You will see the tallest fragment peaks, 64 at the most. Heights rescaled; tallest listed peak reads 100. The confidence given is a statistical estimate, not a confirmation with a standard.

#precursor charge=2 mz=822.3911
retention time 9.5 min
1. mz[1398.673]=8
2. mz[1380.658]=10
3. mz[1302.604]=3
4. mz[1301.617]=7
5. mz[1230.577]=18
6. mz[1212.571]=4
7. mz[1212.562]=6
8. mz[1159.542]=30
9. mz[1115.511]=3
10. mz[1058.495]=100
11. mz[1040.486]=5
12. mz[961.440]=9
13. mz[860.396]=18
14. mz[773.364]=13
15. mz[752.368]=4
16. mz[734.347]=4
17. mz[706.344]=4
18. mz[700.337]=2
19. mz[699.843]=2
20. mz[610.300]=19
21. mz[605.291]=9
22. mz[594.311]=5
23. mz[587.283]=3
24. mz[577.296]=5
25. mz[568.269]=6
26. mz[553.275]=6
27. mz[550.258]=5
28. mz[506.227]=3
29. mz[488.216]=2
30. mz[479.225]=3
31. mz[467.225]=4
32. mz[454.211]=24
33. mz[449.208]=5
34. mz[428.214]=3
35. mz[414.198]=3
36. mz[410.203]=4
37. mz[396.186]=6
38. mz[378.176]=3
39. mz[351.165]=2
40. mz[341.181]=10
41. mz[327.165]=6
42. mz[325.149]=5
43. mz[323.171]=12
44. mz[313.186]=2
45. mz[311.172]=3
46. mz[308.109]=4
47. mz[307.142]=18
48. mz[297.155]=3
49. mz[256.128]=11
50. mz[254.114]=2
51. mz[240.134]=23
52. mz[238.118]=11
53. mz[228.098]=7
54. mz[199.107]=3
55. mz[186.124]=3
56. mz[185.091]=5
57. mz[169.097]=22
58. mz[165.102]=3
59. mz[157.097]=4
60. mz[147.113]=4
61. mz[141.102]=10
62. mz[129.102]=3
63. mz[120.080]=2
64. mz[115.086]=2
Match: ASSPAATPTSYGVFC(cam)K
Estimated probability: 99%
Modified residues: carbamidomethylation on C15
Elemental formula: C72H110N18O24S
Precursor mass error: +0.9 ppm
Bond coverage: 13 of 15
Precursor neutral mass: 1642.768 Da
Fragment annotation: 1058.495 = y9; 1159.542 = y10; 454.211 = y3; 240.134 = int PAA; 169.097 = int PA; 610.300 = y5; 307.142 = y2; 1230.577 = y11; 860.396 = y7; 773.364 = y6; 238.118 = int SPA-H2O; 256.128 = int SPA; 141.102 = int PA-CO; 341.181 = int PAAT; 1380.658 = y13-H2O; 961.440 = y8; 605.291 = int PTSYGV; 1398.673 = y13; 1301.617 = y12; 228.098 = b3-H2O; 553.275 = y4; 327.165 = int SPAA; 568.269 = b7-H2O; 396.186 = b5-H2O; 325.149 = b4-H2O; 1040.486 = y9-H2O; 185.091 = int SP; 157.097 = int GV; 147.113 = y1; 1212.571 = y11-H2O; 734.347 = y14-H2O^2; 467.225 = b6-H2O; 506.227 = int PTSYG; 129.102 = y1-H2O; 199.107 = int TP; 414.198 = b5; 699.843 = y13^2; 120.080 = immonium F

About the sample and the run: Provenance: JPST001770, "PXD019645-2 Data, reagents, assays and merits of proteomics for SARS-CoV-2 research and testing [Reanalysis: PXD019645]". enzyme=trypsin. Instrument: Orbitrap Fusion Lumos.